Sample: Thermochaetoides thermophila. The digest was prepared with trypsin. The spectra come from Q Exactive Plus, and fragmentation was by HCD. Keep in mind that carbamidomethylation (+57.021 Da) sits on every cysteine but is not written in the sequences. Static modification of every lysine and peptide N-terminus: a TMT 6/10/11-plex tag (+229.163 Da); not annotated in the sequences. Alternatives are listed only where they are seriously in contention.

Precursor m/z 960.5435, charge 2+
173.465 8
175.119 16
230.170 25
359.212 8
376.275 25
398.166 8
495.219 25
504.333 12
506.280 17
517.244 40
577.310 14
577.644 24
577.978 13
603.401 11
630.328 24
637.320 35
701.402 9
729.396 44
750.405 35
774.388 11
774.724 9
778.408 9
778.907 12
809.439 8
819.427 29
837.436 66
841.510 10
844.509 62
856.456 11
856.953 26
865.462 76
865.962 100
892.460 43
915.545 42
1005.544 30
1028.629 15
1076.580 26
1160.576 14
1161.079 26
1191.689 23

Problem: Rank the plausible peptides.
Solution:
- DGDLVYIAPSGVQK [99%]

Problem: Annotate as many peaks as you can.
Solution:
* 230.170 = intact tag
* 376.275 = y1
* 504.333 = y2
* 517.244 = b3
* 603.401 = y3
* 630.328 = b4
* 701.402 = a5
* 729.396 = b5
* 844.509 = y6
* 892.460 = b6
* 915.545 = y7
* 1005.544 = b7
* 1028.629 = y8
* 1076.580 = b8
* 1191.689 = y9
Probably mixed in: EFMLSPPQGDALPAGSYDPGRDTYQAPPKDR, 4+, precursor 959.48. Ions: y1 175.119, b2 506.280, b3 637.320, b4 750.405, b5 837.436, y5 841.510